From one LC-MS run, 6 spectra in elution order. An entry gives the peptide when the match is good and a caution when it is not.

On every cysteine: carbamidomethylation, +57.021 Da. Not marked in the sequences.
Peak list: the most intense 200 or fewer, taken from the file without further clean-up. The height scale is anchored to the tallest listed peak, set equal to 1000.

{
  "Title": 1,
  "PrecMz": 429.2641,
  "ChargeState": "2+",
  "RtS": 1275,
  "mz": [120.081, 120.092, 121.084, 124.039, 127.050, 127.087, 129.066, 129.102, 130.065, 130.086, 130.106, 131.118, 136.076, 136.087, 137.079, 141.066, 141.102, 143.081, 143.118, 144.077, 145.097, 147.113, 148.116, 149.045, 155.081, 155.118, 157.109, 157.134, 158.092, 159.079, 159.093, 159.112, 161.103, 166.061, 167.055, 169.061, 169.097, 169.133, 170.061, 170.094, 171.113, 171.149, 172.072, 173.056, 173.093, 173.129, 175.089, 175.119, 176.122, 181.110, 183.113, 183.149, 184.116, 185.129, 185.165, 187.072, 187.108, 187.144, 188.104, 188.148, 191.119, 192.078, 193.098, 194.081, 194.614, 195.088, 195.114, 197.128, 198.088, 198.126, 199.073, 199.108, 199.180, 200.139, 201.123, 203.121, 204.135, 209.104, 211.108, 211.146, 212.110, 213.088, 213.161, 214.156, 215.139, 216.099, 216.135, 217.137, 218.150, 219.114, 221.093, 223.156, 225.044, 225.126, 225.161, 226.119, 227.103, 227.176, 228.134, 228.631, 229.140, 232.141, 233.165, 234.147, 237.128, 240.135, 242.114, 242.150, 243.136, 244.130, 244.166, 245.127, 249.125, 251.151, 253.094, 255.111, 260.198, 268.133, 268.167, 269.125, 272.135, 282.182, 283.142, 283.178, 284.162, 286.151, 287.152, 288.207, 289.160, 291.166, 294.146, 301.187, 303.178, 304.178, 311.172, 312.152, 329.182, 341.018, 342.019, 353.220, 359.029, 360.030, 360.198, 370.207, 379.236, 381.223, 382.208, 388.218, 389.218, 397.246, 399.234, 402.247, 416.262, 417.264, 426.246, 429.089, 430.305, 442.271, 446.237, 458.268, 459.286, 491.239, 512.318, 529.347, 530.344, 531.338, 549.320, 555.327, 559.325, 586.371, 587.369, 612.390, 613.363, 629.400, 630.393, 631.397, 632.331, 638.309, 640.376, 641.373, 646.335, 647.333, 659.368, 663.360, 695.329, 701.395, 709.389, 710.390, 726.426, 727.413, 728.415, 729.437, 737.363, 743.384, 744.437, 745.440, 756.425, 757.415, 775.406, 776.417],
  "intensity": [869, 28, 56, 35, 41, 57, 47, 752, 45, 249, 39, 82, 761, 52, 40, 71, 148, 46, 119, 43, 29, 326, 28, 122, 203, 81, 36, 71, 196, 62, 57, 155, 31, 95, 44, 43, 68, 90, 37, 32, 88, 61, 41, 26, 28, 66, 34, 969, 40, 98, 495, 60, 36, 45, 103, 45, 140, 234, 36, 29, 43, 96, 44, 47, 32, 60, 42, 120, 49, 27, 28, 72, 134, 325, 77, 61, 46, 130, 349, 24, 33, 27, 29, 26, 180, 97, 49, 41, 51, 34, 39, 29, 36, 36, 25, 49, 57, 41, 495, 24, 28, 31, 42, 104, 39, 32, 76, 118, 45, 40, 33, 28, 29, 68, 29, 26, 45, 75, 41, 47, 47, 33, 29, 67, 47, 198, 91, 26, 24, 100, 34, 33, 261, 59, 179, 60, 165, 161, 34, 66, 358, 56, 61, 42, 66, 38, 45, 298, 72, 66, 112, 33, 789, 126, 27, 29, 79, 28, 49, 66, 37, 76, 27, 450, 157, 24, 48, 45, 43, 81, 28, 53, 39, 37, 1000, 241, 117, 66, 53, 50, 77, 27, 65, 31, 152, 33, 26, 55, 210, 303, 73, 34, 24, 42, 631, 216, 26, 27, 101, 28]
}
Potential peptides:
* LNTLLQR, 95%
Calculated mass: 856.5131 Da; Matched intensity: 37%; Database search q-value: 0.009
Identified fragments: 157.109 (y1-H2O+) | 158.092 (y1-NH3+) | 159.093 (y1-NH3+ M+1) | 175.119 (y1+) | 176.122 (y1+ M+1) | 200.139 (a2+) | 211.108 (b2-NH3+) | 212.110 (b2-NH3+ M+1) | 228.134 (b2+) | 229.140 (b2+ M+1) | 286.151 (y2-NH3+) | 287.152 (y2-NH3+ M+1) | 301.187 (a3+) | 303.178 (y2+) | 304.178 (y2+ M+1) | 311.172 (b3-H2O+) | 312.152 (b3-NH3+) | 329.182 (b3+) | 399.234 (y3-NH3+) | 416.262 (y3+) | 417.264 (y3+ M+1) | 442.271 (b4+) | 512.318 (y4-NH3+) | 529.347 (y4+) | 613.363 (y5-NH3+) | 630.393 (y5+) | 631.397 (y5+ M+1) | 726.426 (y6-H2O+) | 727.413 (y6-NH3+) | 728.415 (y6-NH3+ M+1) | 744.437 (y6+) | 745.440 (y6+ M+1)

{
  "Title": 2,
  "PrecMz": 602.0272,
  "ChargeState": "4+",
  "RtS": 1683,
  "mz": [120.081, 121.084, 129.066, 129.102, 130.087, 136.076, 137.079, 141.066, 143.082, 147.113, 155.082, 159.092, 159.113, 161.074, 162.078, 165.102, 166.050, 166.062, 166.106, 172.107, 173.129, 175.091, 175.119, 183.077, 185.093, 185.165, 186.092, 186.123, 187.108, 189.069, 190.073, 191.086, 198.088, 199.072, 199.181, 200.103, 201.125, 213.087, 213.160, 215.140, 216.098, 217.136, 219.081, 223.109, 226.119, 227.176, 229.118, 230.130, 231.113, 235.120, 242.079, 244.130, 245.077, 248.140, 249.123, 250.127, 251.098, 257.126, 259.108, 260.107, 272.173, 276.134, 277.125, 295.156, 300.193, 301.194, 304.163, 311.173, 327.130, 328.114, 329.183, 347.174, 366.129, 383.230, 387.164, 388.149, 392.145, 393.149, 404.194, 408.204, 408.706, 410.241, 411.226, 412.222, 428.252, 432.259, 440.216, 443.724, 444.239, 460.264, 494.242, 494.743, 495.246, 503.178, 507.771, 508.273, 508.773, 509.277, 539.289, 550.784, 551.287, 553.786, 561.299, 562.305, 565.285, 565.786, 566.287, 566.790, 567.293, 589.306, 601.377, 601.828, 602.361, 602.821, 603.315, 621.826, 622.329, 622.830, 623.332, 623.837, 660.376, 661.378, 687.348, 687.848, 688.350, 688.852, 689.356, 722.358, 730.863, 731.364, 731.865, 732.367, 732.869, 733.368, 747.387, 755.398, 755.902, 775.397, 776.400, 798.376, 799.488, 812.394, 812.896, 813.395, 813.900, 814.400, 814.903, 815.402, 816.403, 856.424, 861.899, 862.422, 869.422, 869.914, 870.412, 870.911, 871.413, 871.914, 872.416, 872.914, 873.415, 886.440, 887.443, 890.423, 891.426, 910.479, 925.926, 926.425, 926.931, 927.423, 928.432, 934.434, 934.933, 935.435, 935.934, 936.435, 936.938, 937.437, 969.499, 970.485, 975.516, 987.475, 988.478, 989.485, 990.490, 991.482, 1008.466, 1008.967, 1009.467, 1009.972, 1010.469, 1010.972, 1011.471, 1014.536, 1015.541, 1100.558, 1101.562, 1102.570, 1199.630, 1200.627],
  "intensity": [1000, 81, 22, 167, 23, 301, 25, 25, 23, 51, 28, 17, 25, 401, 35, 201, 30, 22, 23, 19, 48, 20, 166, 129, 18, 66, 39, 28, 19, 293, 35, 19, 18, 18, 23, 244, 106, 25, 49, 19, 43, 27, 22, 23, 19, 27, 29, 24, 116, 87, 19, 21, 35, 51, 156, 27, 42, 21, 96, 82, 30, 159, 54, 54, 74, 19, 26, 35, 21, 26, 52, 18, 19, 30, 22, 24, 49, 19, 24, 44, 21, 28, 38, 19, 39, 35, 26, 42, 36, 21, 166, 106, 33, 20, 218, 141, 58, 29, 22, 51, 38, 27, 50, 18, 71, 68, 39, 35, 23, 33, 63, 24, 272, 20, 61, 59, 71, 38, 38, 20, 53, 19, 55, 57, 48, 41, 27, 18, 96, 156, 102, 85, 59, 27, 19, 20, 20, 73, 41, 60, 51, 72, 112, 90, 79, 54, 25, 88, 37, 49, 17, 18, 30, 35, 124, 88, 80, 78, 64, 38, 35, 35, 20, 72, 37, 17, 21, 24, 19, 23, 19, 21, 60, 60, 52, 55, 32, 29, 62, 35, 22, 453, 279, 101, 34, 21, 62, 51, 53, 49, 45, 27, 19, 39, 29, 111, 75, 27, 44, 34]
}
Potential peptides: no confident match

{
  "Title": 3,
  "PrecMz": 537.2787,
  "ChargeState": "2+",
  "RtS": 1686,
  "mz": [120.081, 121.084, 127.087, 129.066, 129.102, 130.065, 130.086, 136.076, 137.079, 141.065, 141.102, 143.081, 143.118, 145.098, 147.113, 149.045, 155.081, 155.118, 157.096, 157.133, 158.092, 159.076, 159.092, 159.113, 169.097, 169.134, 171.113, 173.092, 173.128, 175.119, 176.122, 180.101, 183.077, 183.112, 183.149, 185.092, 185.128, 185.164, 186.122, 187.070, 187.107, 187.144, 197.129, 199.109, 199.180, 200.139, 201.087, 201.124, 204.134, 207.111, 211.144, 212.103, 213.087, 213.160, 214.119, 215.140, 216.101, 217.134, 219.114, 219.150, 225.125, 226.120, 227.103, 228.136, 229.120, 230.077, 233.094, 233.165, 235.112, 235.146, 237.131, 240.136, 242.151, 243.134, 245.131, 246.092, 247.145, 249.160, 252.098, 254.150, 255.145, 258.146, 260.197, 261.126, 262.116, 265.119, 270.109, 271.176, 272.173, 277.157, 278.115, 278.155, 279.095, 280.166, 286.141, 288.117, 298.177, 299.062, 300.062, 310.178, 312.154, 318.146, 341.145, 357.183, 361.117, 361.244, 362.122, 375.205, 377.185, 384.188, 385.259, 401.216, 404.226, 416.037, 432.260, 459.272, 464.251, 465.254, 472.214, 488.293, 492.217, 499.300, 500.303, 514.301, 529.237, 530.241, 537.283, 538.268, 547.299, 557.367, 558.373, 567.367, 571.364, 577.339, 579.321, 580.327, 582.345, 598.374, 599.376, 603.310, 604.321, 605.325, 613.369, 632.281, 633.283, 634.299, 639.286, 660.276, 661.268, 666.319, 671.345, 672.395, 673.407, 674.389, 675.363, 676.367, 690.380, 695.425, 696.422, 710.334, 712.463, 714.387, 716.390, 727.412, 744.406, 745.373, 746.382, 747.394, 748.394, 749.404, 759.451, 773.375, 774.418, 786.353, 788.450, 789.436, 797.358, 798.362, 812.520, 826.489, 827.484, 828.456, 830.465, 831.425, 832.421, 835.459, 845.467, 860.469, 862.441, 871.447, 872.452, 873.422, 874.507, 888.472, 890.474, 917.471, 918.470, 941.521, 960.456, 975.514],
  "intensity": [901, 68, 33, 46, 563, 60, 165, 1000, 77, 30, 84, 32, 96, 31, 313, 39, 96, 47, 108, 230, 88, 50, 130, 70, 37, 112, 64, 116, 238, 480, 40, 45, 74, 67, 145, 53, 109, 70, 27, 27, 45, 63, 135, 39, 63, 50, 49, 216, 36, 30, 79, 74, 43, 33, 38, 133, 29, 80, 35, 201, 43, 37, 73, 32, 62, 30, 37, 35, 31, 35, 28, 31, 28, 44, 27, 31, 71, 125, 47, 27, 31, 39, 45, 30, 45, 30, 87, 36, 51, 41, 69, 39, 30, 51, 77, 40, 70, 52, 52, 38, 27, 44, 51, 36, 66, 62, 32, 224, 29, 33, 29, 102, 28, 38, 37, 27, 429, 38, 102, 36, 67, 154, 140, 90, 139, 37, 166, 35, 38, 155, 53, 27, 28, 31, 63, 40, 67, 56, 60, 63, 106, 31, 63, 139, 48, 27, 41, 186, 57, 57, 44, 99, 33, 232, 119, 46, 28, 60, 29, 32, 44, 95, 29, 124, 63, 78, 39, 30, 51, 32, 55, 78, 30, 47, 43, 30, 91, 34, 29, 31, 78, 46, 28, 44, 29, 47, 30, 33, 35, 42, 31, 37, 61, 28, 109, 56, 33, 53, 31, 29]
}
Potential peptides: unidentified
Part of the spectrum fits: ALYNVIPER [z=2] - 175.119 (y1+) | 185.128 (b2+) | 401.216 (y3+) | 514.301 (y4+) | 613.369 (y5+) | 674.389 (b6+) | 727.412 (y6+) | 890.474 (y7+)

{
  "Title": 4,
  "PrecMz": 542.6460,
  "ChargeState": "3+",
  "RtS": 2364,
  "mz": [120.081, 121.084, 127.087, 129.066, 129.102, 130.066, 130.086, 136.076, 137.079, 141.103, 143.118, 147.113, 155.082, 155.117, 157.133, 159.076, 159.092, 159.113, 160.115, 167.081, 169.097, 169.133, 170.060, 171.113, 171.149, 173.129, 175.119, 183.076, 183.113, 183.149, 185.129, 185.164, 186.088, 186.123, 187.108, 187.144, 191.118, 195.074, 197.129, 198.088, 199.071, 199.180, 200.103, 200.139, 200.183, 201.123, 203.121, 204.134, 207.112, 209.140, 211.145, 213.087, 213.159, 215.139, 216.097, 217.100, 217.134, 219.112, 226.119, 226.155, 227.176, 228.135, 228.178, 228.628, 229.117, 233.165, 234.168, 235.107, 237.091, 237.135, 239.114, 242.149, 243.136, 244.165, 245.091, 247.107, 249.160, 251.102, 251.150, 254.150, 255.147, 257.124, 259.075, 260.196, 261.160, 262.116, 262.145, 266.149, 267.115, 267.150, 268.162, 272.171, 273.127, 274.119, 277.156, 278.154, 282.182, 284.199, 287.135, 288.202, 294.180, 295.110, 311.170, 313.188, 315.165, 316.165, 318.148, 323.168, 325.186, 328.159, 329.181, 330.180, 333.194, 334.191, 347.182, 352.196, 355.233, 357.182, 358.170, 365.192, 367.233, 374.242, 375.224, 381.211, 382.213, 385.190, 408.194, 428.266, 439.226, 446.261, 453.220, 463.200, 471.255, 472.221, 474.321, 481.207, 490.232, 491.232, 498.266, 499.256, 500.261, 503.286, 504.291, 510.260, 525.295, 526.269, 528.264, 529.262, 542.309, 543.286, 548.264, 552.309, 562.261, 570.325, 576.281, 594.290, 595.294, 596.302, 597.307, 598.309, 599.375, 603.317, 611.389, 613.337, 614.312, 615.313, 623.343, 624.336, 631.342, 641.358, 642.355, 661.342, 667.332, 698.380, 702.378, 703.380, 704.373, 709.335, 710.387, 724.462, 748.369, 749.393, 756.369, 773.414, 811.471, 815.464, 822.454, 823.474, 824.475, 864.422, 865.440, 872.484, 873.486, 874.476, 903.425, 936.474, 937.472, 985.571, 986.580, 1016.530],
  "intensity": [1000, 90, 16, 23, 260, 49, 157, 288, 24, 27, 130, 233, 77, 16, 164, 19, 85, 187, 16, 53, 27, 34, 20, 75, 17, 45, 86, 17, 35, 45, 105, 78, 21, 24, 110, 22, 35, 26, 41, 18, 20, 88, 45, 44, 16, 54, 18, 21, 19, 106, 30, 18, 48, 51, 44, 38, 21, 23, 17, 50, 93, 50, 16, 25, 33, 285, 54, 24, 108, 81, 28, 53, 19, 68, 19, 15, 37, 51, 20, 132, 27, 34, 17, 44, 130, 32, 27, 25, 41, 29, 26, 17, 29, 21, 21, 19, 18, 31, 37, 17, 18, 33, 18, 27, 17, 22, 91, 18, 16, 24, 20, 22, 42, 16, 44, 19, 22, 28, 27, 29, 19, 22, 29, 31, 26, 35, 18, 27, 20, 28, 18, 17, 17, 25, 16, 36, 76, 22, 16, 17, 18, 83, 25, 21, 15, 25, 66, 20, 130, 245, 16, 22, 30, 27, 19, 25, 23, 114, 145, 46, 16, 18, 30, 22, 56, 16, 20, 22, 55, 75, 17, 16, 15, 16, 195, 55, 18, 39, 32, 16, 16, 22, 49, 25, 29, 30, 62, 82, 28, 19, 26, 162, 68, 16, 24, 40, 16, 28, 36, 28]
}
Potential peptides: not identified

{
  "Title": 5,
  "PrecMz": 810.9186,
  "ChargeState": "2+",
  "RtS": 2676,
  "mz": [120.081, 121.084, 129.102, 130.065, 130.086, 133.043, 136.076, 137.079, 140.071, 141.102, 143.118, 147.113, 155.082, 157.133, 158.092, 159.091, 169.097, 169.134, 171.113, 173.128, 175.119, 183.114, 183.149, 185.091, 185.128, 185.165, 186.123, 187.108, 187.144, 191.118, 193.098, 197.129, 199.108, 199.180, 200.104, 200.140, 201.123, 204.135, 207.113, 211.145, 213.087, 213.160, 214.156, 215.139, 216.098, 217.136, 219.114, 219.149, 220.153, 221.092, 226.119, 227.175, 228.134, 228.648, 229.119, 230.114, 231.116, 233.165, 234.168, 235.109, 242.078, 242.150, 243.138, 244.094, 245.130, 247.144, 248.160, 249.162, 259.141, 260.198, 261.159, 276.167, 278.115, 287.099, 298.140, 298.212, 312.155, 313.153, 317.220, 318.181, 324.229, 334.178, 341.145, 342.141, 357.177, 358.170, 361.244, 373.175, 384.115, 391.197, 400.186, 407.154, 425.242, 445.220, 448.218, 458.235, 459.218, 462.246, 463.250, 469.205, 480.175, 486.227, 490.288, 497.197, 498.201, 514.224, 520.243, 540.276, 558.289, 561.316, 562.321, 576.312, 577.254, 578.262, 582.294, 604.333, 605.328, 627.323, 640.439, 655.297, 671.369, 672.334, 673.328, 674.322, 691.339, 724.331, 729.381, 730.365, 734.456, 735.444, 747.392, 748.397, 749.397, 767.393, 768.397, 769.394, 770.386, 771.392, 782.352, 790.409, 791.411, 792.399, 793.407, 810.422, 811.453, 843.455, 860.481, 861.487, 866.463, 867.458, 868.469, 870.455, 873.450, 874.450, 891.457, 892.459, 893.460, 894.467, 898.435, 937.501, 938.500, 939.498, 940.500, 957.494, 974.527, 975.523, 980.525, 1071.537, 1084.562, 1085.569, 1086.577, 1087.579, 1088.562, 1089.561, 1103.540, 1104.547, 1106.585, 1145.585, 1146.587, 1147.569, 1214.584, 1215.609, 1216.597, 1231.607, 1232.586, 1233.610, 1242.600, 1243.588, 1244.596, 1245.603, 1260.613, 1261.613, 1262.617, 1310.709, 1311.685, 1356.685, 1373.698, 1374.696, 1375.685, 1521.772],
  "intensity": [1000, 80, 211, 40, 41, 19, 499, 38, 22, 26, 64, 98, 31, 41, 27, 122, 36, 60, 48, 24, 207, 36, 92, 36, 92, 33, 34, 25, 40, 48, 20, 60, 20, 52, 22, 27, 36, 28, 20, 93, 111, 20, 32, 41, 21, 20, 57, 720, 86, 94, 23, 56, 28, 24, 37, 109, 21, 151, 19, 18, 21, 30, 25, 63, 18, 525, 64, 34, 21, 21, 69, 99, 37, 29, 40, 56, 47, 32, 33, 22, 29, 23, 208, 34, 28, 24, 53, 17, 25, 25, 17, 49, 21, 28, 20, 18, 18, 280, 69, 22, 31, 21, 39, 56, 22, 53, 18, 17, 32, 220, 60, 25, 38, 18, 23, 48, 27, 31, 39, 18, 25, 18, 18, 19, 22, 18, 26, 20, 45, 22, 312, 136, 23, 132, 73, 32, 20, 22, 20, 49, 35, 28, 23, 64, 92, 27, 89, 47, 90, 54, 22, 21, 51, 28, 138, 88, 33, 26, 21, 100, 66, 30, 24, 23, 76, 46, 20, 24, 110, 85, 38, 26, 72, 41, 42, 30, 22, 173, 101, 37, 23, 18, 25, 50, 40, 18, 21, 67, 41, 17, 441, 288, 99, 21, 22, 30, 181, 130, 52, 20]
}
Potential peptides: unassigned

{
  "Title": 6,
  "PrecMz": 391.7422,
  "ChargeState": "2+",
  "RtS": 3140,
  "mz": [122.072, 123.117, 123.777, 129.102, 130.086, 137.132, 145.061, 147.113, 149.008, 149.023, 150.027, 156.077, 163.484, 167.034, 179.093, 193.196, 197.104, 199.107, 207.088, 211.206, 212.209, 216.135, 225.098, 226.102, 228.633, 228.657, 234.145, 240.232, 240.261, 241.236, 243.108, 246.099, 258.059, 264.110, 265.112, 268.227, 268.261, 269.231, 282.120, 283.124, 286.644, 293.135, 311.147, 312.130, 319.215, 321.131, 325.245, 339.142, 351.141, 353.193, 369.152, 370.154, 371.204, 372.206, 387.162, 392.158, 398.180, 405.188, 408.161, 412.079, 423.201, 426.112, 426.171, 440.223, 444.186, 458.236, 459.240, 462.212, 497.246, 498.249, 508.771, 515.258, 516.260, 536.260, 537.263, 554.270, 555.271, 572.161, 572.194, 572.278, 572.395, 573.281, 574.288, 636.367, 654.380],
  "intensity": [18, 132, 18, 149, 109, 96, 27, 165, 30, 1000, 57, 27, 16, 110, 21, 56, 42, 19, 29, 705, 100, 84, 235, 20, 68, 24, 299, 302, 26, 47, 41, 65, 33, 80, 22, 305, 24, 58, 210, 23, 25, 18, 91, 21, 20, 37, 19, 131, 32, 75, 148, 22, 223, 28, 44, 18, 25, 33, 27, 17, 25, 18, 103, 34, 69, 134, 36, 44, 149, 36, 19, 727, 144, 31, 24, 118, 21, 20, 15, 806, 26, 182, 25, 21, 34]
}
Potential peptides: none found

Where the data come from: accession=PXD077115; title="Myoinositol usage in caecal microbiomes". The sample was taken from Gallus gallus. The sample: material: enrichment culture cell pellet from caecal digesta; treatment: 13C-labelled myo-inositol, 1 mM; dose: 1 mM; time: 8 hour incubation; medium: anaerobic minimal medium, 39 °C. The peptides result from digestion with trypsin. Note that the data were acquired on Q Exactive HF with HCD fragmentation.